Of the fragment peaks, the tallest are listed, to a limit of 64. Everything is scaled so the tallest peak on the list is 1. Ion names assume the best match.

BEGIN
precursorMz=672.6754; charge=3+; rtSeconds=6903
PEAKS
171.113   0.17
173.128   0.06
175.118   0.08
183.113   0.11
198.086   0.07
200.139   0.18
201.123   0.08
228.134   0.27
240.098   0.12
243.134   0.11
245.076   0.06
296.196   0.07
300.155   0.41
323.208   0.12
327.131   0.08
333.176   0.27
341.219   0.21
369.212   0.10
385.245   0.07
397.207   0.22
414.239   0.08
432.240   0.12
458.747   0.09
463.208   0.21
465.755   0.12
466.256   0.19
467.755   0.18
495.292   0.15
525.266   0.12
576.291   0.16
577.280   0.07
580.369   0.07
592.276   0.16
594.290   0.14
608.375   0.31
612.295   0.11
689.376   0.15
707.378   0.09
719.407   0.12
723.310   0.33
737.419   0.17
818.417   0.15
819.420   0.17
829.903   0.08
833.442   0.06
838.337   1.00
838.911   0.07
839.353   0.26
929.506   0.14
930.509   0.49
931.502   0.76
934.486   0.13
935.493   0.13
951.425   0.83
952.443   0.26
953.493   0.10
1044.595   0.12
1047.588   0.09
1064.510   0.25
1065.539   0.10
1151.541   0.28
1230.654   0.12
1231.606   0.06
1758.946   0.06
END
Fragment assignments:
  333.176 y3 +GEK
  432.240 y4 +V
  592.276 y5 +C[Carbamidomethyl]
  723.310 y6 +M
  838.337 y7 +D
  951.425 y8 +L
  1064.510 y9 +L
  1151.541 y10 +S
  228.134 b2 +QV
  341.219 b3 +I
  495.292 b5 +PG
  608.375 b6 +L
  737.419 b7 +E
  323.208 b3-H2O
  719.407 b7-H2O
  1047.588 b10-H2O
  200.139 a2
  171.113 int(GL)
  173.128 int(SL-CO)
  183.113 int(SL-H2O)
  201.123 int(SL)
  243.134 int(LE)
  300.155 int(GLE)
  397.207 int(PGLE)
  525.266 int(PGLEQ)
  612.295 int(PGLEQS)
Rank 1: QVIPGLEQSLLDMC[Carbamidomethyl]VGEK
Confidence in the match: secure
PTMs: carbamidomethylation on C14; Calculated monoisotopic mass: 2015.0067 Da; Mass error: -1.2 ppm; Matched intensity: 53%; Protein's organism: Cricetulus griseus; Measured neutral mass: 2015.004 Da
Further peaks fit a co-eluting peptide: YYGGAEVVDEIELLC[Carbamidomethyl]QR/3 at m/z 671.99, with y1 175.118, b2 327.131, y3 463.208, y4 576.291, y5 689.376, y6 818.417, y7 931.502

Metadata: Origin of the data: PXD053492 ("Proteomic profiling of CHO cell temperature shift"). The sample was prepared from Cricetulus griseus. Sample details: strain: CHO-K1 (monoclonal antibody producing); material: cells; medium: SFM-II; treatment: temperature shift to 31 °C. The digest was prepared with trypsin. Acquisition: HCD on Orbitrap Eclipse.